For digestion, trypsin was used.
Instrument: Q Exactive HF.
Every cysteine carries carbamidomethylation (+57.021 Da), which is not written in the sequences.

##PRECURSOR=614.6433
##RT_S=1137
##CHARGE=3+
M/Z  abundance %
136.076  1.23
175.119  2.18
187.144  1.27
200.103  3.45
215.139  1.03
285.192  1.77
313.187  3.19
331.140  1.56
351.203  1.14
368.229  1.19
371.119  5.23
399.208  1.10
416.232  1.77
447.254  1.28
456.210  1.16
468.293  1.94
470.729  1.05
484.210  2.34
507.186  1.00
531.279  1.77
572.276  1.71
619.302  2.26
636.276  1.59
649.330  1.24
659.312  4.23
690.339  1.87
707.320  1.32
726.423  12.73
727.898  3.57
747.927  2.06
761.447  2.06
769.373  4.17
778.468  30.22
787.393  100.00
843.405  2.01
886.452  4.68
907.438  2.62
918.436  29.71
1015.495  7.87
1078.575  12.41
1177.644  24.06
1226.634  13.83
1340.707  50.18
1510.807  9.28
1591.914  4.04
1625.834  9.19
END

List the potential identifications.
ESDGLYVNADGPRPVPR (very high)

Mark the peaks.
Imm-Y at 136.076, y1 at 175.119, b4-H2O at 371.119, y8 2+ at 447.254, y4 at 468.293, y10-NH3 2+ at 531.279, y7-NH3 at 761.447, y7 at 778.468, y10 at 1078.575, y11 at 1177.644, y12 at 1340.707, y14 at 1510.807, y15 at 1625.834